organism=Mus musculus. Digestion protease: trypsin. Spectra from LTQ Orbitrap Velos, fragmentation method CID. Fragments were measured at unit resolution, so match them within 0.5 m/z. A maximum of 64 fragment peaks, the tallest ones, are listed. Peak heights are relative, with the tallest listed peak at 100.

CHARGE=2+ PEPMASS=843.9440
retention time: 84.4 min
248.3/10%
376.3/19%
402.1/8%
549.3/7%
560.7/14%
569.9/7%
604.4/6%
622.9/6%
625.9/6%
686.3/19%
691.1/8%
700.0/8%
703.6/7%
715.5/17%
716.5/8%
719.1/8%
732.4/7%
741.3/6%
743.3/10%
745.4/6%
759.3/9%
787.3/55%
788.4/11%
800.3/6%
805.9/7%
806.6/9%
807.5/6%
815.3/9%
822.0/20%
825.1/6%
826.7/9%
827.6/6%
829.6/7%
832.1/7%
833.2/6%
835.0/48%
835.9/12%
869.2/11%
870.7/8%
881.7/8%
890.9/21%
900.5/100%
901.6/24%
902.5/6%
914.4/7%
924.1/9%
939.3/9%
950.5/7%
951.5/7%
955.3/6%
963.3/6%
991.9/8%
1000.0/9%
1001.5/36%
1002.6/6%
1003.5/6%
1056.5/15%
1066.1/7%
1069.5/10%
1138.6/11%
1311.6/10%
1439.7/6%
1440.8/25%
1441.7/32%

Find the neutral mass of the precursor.
M = (m/z − 1.00728) × 2 = 1685.873 Da.

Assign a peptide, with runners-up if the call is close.
[Acetyl]-MDLFHTPAGALDK[TMT6plex] (0.99)

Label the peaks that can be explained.
y1 (376.3); y3 (604.4); y5 (732.4); y7 (900.5); y8 (1001.5); y9 (1138.6); y9 2+ (569.9); y11 2+ (700.0); b3 (402.1); b4 (549.3); b5 (686.3); b6 (787.3); b8 (955.3); b12 (1311.6); y11-H2O 2+ (691.1); precursor-H2O 2+ (835.0); b6 isotope (788.4); y7 isotope (901.6); y8 isotope (1002.6)